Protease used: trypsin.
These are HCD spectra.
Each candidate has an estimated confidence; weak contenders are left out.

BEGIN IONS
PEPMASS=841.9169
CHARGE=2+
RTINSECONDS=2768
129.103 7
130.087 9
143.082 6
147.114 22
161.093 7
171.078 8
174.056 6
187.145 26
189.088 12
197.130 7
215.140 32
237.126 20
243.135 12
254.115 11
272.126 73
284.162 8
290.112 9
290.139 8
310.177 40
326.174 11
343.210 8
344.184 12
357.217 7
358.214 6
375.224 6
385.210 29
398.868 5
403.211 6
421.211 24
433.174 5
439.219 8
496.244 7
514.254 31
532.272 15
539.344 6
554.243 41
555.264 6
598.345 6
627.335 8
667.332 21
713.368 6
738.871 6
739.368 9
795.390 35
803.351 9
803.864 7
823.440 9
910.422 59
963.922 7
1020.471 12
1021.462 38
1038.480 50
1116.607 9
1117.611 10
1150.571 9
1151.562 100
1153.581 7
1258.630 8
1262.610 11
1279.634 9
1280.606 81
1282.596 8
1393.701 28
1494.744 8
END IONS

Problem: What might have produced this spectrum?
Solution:
- TSTLELQN(deam)QLDEYK (95%)
- TSTLELQNQ(deam)LDEYK (5%)

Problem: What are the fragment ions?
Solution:
- 129.103: y1-H2O
- 130.087: y1-NH3
- 147.114: y1
- 161.093: a2
- 171.078: b2-H2O
- 187.145: internal-TL-CO
- 189.088: b2
- 197.130: internal-TL-H2O
- 215.140: internal-TL
- 243.135: internal-LE
- 272.126: b3-H2O
- 290.139: b3
- 310.177: y2
- 326.174: internal-TLE-H2O
- 344.184: internal-TLE
- 385.210: b4-H2O
- 421.211: y3-H2O
- 439.219: y3
- 514.254: b5-H2O
- 554.243: y4
- 627.335: b6-H2O
- 667.332: y5
- 738.871: y12-H2O 2+
- 739.368: y12-NH3 2+
- 795.390: y6
- 910.422: y7
- 1020.471: y8-H2O
- 1021.462: y8-NH3
- 1038.480: y8
- 1151.562: y9
- 1262.610: y10-H2O
- 1280.606: y10
- 1393.701: y11
- 1494.744: y12

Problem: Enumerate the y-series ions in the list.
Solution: y1, y2, y3, y4, y5, y6, y7, y8, y9, y10, y11 and y12.

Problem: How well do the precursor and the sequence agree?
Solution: Calc. m/z 841.9096, error +8.7 ppm.

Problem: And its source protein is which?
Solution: Cingulin-like protein 1 (CGNL1, Q0VF96), residues 966 to 979.

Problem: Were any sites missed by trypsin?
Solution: There are none.